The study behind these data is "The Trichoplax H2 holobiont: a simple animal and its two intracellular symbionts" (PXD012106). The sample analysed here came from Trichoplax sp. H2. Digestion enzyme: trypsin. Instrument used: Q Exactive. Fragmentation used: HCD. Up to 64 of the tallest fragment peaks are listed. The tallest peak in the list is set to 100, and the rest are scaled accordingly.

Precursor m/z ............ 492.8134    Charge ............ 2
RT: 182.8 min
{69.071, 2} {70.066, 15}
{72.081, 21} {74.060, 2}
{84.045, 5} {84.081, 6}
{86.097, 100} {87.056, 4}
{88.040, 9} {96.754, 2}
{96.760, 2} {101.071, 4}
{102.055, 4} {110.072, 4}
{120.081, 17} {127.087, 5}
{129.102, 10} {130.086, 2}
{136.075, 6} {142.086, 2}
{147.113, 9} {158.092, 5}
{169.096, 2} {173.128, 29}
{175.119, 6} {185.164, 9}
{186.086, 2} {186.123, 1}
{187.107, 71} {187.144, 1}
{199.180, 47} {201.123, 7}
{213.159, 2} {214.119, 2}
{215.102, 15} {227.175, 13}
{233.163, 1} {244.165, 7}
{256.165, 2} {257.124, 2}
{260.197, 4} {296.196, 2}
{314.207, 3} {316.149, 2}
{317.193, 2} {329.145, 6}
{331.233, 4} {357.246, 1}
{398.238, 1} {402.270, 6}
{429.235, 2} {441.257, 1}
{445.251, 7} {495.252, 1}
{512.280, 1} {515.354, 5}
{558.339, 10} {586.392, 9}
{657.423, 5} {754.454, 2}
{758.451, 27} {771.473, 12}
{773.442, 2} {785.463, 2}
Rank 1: LISLIQAAR, 0.99
Theoretical neutral mass: 983.6128 Da | Error: -0.5 ppm | Share of listed intensity explained: 40% | Bond coverage: 6 of 8 | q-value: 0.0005 | Order not fixed by the main ion series: none
Peak assignments: 84.045 (Q-NH3 immonium), 86.097 (L/I immonium), 101.071 (Q immonium), 158.092 (y1-NH3), 175.119 (y1), 199.180 (a2), 227.175 (b2), 296.196 (b3-H2O), 314.207 (b3), 317.193 (y3), 445.251 (y4), 558.339 (y5), 758.451 (y7)
Looks chimeric with: DVNAAIAALK/2 at m/z 493.29, with 147.113 (y1), 215.102 (b2), 260.197 (y2), 329.145 (b3), 331.233 (y3), 402.270 (y4), 515.354 (y5), 586.392 (y6), 771.473 (y8)